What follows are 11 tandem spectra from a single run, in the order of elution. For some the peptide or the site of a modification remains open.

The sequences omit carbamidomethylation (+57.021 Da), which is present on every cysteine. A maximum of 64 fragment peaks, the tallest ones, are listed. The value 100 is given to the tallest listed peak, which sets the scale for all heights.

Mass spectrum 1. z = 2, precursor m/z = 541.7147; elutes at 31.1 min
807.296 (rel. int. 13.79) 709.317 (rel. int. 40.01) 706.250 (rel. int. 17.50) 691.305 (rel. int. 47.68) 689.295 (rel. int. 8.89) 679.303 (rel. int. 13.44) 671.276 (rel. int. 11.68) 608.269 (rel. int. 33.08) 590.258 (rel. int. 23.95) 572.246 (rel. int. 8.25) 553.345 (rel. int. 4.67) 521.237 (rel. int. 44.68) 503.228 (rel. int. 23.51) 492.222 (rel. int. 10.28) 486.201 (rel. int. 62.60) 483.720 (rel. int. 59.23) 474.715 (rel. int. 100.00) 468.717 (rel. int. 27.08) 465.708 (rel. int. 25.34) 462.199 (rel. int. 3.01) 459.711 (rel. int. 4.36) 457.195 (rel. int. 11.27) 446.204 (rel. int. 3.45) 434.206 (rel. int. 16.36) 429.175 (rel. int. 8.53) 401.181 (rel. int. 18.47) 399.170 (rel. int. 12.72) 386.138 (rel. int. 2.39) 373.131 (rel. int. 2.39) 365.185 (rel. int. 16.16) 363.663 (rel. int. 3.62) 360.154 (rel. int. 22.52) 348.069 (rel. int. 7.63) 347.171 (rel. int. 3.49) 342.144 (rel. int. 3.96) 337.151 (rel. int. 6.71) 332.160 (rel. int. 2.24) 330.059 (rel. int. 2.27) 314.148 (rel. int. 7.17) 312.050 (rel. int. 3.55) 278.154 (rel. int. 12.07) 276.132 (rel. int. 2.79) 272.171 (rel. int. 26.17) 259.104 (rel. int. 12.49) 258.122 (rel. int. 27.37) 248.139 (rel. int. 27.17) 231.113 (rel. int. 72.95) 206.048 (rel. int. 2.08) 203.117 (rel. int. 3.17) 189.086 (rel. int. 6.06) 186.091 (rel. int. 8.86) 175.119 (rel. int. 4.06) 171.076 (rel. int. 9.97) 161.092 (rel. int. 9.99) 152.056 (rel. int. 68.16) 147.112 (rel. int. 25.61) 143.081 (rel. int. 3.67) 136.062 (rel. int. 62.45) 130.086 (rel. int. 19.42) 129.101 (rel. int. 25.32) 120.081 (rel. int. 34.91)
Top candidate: QFTSSS(+79.97)SMK
Posterior probability: 0.80
Other contenders: QFTSS(+79.97)SSMK, 0.10
Localization is not certain.
Fragment assignments (first sequence):
ion	m/z
imm. F	120.081
y1-H2O	129.101
y1-NH3	130.086
y1	147.112
a2	248.139
b2-H2O	258.122
b2-NH3	259.104
b2	276.132
y2	278.154
y3-H2O	347.171
b3-NH3	360.154
y3	365.185
y4-H3PO4	434.206
b4-H2O	446.204
y5-H3PO4	521.237
y6-H3PO4	608.269
y6	706.250
y7-H3PO4	709.317
y7	807.296

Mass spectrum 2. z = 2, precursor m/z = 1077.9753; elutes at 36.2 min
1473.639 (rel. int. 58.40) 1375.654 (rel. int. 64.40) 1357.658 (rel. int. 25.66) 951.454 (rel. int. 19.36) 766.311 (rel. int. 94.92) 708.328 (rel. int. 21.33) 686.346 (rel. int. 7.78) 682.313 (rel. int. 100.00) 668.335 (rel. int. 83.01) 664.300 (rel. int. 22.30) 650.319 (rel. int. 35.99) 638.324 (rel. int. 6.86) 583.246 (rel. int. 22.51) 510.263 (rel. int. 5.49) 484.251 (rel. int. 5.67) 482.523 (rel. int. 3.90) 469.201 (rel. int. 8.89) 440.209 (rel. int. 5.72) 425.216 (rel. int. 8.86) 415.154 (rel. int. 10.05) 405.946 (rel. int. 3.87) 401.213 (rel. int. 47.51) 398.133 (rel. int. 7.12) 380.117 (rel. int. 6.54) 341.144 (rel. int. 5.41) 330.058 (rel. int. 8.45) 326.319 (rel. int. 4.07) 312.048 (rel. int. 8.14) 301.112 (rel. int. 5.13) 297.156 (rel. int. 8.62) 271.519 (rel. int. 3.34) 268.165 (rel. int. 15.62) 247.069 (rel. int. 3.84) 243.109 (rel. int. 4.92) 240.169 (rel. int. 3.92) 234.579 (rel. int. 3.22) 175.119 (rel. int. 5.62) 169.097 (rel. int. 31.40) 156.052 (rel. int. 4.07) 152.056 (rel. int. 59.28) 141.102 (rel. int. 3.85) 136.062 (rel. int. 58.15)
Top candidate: GGQGDPAVPAQQPADPST(+79.97)PER
Posterior probability: 0.85
Other contenders: anything else, 0.15
Fragment assignments:
ion	m/z
int. PA-CO	141.102
int. PA	169.097
y1	175.119
b3	243.109
int. PAV	268.165
int. PAQ	297.156
int. QGD	301.112
int. GDPA	341.144
b5-NH3	398.133
y3	401.213
b5	415.154
int. PAQQ	425.216
y4-H3PO4	484.251
b7	583.246
b8-H2O	664.300
y6-H3PO4	668.335
b8	682.313
y6	766.311
y9-H3PO4	951.454
y13-H3PO4	1375.654
y13	1473.639

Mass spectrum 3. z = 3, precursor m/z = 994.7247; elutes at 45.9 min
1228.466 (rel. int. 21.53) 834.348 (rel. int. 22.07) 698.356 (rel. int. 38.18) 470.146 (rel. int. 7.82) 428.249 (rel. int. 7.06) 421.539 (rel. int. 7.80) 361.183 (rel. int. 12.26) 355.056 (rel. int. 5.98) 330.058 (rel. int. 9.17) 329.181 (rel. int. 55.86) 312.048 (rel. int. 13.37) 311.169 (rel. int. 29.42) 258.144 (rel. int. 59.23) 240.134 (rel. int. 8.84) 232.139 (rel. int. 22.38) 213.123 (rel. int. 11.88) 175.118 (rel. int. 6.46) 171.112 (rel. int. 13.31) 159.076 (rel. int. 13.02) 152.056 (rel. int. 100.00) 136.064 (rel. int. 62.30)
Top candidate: SAVAVYSYSCEGPEEES(+79.97)EDDSHLEGR
Posterior probability: 0.65
Other contenders: SAVAVYSYSCEGPEEESEDDS(+79.97)HLEGR, 0.05; SAVAVYS(+79.97)YSCEGPEEESEDDSHLEGR, 0.05; SAVAVYSYS(+79.97)CEGPEEESEDDSHLEGR, 0.05; anything else, 0.20
Localization is not certain.
Fragment assignments (first sequence):
ion	m/z
b2	159.076
int. AV	171.112
y1	175.118
y2	232.139
b3-H2O	240.134
b3	258.144
b4-H2O	311.169
b4	329.181
y3	361.183
b5	428.249
y6	698.356
y15-H3PO4^2	834.348

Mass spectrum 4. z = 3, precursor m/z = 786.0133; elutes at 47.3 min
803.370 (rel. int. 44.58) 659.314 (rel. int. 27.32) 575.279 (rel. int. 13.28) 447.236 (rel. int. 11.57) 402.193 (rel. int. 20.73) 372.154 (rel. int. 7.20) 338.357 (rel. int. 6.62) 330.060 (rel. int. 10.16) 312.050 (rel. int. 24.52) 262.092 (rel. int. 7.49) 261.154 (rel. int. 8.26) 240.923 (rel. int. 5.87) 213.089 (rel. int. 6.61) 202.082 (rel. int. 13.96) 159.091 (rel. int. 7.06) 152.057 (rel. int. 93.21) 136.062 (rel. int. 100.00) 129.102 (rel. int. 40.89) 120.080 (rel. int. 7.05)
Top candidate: SNQSLGWGDSSKPVSS(+79.97)PDWNK
Posterior probability: 0.40
Other contenders: SNQSLGWGDSSKPVS(+79.97)SPDWNK, 0.10; anything else, 0.50
Localization is not certain.
Fragment assignments (first sequence):
ion	m/z
y1-H2O	129.102
imm. W	159.091
b2	202.082
y2	261.154
y3	447.236
y5	659.314

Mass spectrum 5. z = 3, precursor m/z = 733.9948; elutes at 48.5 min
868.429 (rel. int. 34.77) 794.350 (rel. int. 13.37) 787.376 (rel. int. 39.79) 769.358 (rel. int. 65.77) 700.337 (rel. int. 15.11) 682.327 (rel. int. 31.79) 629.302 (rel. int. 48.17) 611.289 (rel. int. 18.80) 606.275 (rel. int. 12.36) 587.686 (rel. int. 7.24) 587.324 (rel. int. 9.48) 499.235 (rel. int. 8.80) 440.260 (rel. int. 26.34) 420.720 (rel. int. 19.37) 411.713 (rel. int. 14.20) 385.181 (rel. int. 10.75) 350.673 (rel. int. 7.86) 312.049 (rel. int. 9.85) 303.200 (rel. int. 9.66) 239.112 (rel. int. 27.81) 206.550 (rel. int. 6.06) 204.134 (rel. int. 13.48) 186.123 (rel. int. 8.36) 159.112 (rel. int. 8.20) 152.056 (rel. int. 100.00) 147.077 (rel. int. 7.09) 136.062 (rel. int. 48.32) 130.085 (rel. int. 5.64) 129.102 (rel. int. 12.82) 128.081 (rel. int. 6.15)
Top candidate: HTFSGVASVES(+79.97)SSGEAFHVGK
Posterior probability: 0.25
Other contenders: HTFSGVASVESSS(+79.97)GEAFHVGK, 0.25; HTFSGVASVESS(+79.97)SGEAFHVGK, 0.25; HTFSGVAS(+79.97)VESSSGEAFHVGK, 0.10
Localization is not certain.
Fragment assignments (first sequence):
ion	m/z
y1-H2O	129.102
y1-NH3	130.085
y2-H2O	186.123
y2	204.134
b2	239.112
y3	303.200
b7^2	350.673
b8-H2O^2	385.181
y4	440.260
b10-H2O^2	499.235
y5	587.324
b6-H2O	611.289
b6	629.302
b7-H2O	682.327
b7	700.337
b8-H2O	769.358
b8	787.376
b9-H2O	868.429

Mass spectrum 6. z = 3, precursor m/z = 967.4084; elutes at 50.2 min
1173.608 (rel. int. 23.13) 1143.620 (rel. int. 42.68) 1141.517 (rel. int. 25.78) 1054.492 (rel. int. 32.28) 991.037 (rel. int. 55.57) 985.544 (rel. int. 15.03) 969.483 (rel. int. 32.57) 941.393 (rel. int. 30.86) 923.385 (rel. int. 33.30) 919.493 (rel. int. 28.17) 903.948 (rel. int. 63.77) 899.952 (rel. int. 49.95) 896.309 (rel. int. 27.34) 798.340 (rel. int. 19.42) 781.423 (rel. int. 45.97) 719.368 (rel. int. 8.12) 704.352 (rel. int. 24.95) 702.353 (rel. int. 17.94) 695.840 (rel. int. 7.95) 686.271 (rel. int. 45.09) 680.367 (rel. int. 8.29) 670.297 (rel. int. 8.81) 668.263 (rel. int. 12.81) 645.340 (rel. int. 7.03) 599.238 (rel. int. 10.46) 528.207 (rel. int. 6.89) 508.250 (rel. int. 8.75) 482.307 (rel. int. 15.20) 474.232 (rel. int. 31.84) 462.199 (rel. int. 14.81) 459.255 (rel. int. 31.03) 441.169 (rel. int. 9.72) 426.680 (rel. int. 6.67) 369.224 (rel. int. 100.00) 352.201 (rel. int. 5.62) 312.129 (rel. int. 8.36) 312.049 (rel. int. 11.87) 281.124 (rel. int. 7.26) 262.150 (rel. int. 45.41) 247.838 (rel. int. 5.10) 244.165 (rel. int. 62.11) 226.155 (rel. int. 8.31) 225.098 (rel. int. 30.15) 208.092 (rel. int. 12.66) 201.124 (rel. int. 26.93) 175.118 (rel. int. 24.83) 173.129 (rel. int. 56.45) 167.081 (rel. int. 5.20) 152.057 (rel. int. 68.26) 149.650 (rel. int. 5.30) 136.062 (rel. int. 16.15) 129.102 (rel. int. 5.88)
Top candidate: SHSESASPSALSSS(+79.97)PNNLS(+79.97)PTGWSQPK
Posterior probability: 0.75
Other contenders: SHSESASPSALSS(+79.97)SPNNLS(+79.97)PTGWSQPK, 0.15
Localization is not certain.
Fragment assignments (first sequence):
ion	m/z
y1-H2O	129.102
b2	225.098
y2-H2O	226.155
y2	244.165
b3	312.129
b9-H2O^2	426.680
b4	441.169
y4	459.255
b10-H2O^2	462.199
b5	528.207
b6	599.238
y5	645.340
b7-H2O	668.263
b7	686.271
y6	702.353
y13-H3PO4^2	704.352
b10-H2O	923.385
b10	941.393
y9-H3PO4	969.483
b11	1054.492
b12	1141.517

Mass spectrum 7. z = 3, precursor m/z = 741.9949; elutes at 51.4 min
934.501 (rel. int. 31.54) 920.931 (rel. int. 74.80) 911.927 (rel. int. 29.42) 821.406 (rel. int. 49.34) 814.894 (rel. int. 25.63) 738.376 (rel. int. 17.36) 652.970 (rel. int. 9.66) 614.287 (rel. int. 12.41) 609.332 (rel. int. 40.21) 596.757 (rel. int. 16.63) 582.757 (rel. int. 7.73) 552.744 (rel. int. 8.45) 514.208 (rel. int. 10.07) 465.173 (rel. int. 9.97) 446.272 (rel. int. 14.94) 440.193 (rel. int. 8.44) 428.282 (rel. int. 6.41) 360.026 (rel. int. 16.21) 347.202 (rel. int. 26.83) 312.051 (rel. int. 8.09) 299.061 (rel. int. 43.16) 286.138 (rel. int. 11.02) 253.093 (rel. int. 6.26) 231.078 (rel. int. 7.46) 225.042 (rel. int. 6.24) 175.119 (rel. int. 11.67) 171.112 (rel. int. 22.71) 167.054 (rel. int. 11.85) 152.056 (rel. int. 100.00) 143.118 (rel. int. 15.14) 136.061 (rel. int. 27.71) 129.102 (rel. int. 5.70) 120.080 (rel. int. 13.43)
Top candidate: VADPDHDHTGFLT(+79.97)EYVATR
Posterior probability: 0.98
Fragment assignments:
ion	m/z
imm. F	120.080
a2	143.118
b2	171.112
y1	175.119
int. DH	253.093
b3	286.138
y3	347.202
y4	446.272
int. DPDH	465.173
b10-H2O^2	514.208
b11^2	596.757
y5	609.332
y6	738.376
y14-H3PO4^2	814.894
y7-H3PO4	821.406
y16-H3PO4^2	920.931
y8-H3PO4	934.501

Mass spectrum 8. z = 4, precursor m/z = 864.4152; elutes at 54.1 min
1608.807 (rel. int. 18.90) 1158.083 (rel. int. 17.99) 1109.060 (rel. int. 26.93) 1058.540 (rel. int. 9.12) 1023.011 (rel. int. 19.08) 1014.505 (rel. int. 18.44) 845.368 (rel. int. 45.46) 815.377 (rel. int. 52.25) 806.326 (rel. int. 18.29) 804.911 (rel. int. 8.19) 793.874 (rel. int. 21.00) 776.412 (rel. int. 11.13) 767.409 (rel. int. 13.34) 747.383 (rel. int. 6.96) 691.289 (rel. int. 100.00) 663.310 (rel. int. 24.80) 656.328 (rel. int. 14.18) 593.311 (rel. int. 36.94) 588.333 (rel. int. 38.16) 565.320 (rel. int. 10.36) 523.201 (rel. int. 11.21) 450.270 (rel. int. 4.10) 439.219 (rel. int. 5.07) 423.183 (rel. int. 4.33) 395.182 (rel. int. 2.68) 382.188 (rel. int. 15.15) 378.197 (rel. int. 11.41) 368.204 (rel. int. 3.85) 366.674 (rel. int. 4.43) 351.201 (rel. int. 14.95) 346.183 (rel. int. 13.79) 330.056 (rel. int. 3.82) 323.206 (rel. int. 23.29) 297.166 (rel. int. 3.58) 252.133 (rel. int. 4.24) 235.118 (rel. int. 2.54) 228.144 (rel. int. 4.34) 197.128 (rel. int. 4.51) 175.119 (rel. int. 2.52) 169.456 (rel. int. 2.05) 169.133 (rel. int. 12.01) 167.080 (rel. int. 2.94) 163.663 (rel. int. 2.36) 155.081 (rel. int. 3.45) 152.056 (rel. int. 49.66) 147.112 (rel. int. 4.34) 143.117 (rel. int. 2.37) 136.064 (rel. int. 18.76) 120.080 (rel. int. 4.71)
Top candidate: RAS(+79.97)AGPAPGPVVTAEGLHPSLPS(+79.97)PTGNSTPLGSSK
Posterior probability: 0.55
Other contenders: RAS(+79.97)AGPAPGPVVTAEGLHPSLPSPT(+79.97)GNSTPLGSSK, 0.20; RAS(+79.97)AGPAPGPVVTAEGLHPSLPSPTGNST(+79.97)PLGSSK, 0.05; RAS(+79.97)AGPAPGPVVTAEGLHPS(+79.97)LPSPTGNSTPLGSSK, 0.05; anything else, 0.15
Localization is not certain.
Fragment assignments (first sequence):
ion	m/z
y1	147.112
int. GP	155.081
int. PV-CO	169.133
int. PV	197.128
b2	228.144
int. HP	235.118
int. PGP	252.133
b3-H3PO4	297.166
int. PGPV	351.201
b4-H3PO4	368.204
y4	378.197
b9^2	423.183
int. PGPVV	450.270
b5	523.201
y6	588.333
b7-H3PO4	593.311
y14-H3PO4^2	656.328
b7	691.289
b9-H3PO4	747.383
y8	776.412
y17-H3PO4^2	804.911
b9	845.368
b21-H2O^2	1014.505
y21-H3PO4^2	1023.011
y22-H3PO4^2	1058.540
y23-H3PO4^2	1109.060
y17-H3PO4	1608.807

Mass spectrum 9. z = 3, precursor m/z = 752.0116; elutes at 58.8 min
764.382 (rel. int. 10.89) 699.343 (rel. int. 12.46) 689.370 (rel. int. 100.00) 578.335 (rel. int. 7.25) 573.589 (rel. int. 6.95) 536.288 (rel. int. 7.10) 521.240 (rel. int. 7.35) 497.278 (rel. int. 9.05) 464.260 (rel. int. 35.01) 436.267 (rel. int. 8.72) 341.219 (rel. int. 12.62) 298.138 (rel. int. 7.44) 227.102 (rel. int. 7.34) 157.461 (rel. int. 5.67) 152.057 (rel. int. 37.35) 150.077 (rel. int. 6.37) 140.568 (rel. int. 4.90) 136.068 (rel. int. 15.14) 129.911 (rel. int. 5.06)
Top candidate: (-17.03)-QRPVPQPSSAS(+79.97)LDEYTLM(+15.99)R
Posterior probability: 0.20
Other contenders: (-17.03)-QRPVPQPSS(+79.97)ASLDEYTLM(+15.99)R, 0.20; (-17.03)-QRPVPQPS(+79.97)SASLDEYTLM(+15.99)R, 0.15; anything else, 0.45
Localization is not certain.
Fragment assignments (first sequence):
ion	m/z
a4	436.267
b4	464.260
y4	536.288
b6	689.370
y5	699.343

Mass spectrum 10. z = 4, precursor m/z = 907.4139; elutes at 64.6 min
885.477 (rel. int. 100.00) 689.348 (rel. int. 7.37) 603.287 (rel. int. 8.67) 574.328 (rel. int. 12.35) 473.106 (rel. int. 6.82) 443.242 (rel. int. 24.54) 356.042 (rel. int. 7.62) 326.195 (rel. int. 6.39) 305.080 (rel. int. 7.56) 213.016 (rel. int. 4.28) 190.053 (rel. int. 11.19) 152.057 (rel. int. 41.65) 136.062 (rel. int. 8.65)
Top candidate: (+42.01)-M(+15.99)DSAGQDINLNS(+79.97)PNKGLLSDSMTDVPVDTGVAAR
Posterior probability: 0.30
Other contenders: (+42.01)-M(+15.99)DS(+79.97)AGQDINLNSPNKGLLSDSMTDVPVDTGVAAR, 0.10; (+42.01)-M(+15.99)DSAGQDINLNSPNKGLLSDS(+79.97)MTDVPVDTGVAAR, 0.05; (+42.01)-M(+15.99)DSAGQDINLNSPNKGLLS(+79.97)DSMTDVPVDTGVAAR, 0.05; anything else, 0.50
Localization is not certain.
Fragment assignments (first sequence):
ion	m/z
b1	190.053
b2	305.080
y9^2	443.242
y6	574.328
y7	689.348
y9	885.477

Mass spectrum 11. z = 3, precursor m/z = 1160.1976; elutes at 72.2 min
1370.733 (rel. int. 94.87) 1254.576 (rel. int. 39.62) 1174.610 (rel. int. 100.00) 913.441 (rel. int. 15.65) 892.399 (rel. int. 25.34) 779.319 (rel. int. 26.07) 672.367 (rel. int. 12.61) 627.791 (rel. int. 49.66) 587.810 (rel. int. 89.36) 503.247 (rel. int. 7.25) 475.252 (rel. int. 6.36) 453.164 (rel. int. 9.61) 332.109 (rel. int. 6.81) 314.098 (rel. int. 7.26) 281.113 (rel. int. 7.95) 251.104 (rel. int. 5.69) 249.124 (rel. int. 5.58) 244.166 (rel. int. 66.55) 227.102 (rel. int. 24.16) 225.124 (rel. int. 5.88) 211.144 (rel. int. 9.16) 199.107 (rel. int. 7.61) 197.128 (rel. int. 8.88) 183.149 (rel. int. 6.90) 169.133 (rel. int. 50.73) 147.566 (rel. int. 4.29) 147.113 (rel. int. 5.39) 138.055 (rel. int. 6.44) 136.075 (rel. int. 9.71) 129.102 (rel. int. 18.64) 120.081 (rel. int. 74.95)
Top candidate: YSSDPTGALTEDS(+79.97)IDDTFLPVPEYINQSVPK
Posterior probability: 0.40
Other contenders: YSSDPTGALTEDSIDDT(+79.97)FLPVPEYINQSVPK, 0.35; YSSDPTGALT(+79.97)EDSIDDTFLPVPEYINQSVPK, 0.10
Localization is not certain.
Fragment assignments (first sequence):
ion	m/z
imm. F	120.081
y1-H2O	129.102
imm. Y	136.075
y1	147.113
int. PV-CO	169.133
int. LP-CO	183.149
int. PV	197.128
int. PT	199.107
int. LP	211.144
int. PE	227.102
y2	244.166
int. TF	249.124
b2	251.104
int. DDT-H2O	314.098
int. DDT	332.109
b4	453.164
int. PEYI	503.247
y10^2	587.810
y6	672.367
b8	779.319
b9	892.399
y10	1174.610
y12	1370.733

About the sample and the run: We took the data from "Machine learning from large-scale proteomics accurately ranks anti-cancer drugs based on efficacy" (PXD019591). Organism: Homo sapiens. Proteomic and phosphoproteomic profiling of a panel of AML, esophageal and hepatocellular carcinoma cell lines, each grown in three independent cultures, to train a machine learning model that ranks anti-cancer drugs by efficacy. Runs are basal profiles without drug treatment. Enzymatic digestion was performed using trypsin. These spectra were measured on Q Exactive Plus.